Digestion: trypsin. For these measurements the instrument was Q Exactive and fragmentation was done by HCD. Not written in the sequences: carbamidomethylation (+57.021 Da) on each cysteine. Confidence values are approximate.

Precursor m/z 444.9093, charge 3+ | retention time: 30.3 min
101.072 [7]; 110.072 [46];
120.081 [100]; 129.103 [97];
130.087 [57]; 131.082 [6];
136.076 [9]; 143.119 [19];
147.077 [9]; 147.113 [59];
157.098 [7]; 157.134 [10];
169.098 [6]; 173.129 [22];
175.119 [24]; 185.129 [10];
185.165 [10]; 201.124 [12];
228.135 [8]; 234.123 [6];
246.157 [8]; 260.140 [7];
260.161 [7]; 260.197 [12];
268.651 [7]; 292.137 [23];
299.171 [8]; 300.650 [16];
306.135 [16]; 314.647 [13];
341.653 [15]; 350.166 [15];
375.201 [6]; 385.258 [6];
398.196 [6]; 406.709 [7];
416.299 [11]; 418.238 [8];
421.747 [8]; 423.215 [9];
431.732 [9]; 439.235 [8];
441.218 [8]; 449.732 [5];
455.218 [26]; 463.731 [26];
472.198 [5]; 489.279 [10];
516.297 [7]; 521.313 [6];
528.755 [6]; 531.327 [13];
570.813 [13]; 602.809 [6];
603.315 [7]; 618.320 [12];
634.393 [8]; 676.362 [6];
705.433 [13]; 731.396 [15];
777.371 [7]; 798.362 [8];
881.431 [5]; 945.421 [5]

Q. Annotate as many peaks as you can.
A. 110.072 (immonium H); 120.081 (immonium F); 129.103 (y1-H2O); 130.087 (y1-NH3); 147.113 (y1); 157.134 (int AL-CO); 169.098 (b2-NH3); 185.129 (int AL); 228.135 (int LN); 260.197 (y2); 299.171 (int ALN); 306.135 (b6-NH3++); 314.647 (b6++); 341.653 (b7-NH3++); 350.166 (b7++); 375.201 (int LNF); 398.196 (b8-NH3++); 406.709 (b8++); 421.747 (y7++); 439.235 (parent-NH3+++); 455.218 (b9-NH3++); 463.731 (b9++); 521.313 (y4); 528.755 (b10-NH3++); 570.813 (y11-CH4SO++); 602.809 (y11++); 603.315 (y11++ isotope); 634.393 (y5); 705.433 (y6)

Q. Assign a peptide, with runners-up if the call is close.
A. KGAM[+15.9949]SHALNFIK (confidence 0.99)

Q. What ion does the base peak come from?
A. m/z 120.081 is identified as immonium F, representing the immonium ion of phenylalanine.

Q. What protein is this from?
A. Villin-1 (VIL1, P09327, Homo sapiens), residues 309 to 320.